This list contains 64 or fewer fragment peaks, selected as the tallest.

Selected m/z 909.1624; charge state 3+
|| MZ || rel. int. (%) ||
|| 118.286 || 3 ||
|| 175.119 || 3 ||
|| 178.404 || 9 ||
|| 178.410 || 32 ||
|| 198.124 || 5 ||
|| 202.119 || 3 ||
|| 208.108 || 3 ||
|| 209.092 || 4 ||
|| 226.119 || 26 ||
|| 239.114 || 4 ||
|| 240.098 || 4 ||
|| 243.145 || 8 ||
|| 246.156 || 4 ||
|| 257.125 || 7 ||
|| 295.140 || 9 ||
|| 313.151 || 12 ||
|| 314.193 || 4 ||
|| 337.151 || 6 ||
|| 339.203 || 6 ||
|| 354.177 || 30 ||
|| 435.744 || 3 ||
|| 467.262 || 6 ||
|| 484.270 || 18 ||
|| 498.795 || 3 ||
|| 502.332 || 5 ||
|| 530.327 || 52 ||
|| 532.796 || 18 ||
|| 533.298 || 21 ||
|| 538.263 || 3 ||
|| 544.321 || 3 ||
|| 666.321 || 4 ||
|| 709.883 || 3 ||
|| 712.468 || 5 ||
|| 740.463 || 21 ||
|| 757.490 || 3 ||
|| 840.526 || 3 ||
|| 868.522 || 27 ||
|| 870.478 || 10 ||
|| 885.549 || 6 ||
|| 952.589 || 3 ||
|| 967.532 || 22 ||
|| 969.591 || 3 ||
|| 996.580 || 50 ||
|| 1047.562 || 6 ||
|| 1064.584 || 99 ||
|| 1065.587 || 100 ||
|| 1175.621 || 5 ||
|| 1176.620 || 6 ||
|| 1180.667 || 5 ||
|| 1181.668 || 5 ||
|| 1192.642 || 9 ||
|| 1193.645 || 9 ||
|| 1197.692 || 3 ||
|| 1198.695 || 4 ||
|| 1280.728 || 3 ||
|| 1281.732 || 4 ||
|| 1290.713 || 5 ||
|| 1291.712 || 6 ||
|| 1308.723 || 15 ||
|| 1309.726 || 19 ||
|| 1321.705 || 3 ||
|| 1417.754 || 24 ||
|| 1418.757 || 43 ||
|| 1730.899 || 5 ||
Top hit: [TMTpro]-PQPLQQPSQPQQPPPTQQAVAR (99%)
Molecular formula: C113[13C]7H194N34[15N]2O36; Bonds covered: 13 of 21; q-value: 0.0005; Source protein: Ataxin-2-like protein (ATXN2L, Q8WWM7); Protein's organism: Homo sapiens
Peak identities: y1 175.119, internal QP-CO 198.124, internal QP 226.119, y2 246.156, internal QQ 257.125, internal QPS-H2O 295.140, internal QPS 313.151, internal QPL 339.203, internal QQP 354.177, y8++ 435.744, internal QPLQ 467.262, y9++ 484.270, a2 502.332, b2 530.327, y10++ 532.796, y10++ iso1 533.298, internal PSQPQ 538.263, y5 544.321, internal PSQPQQ 666.321, a4 712.468, b4 740.463, a5 840.526, b5 868.522, y8 870.478, y9 967.532, b6 996.580, y10-NH3 1047.562, y10 1064.584, y10 iso1 1065.587, y11-NH3 1175.621, y11-NH3 iso1 1176.620, b8 1180.667, b8 iso1 1181.668, y11 1192.642, y11 iso1 1193.645, a9 1280.728, a9 iso1 1281.732, b9-H2O 1290.713, b9-H2O iso1 1291.712, b9 1308.723, b9 iso1 1309.726, y13 1417.754

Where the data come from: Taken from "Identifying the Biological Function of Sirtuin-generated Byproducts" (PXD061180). The sample derives from Homo sapiens. Sample conditions: strain: HCT116; material: cell lysate; extract: soluble fraction after 48-58 °C heat gradient; multiplexed treatments: water control, O-acetyl-ADP-ribose, ADP-ribose, nicotinamide, NAD, AMP (1 mM each). Digested with trypsin. Peptides were fragmented with HCD and the spectra were recorded on Orbitrap Fusion Lumos.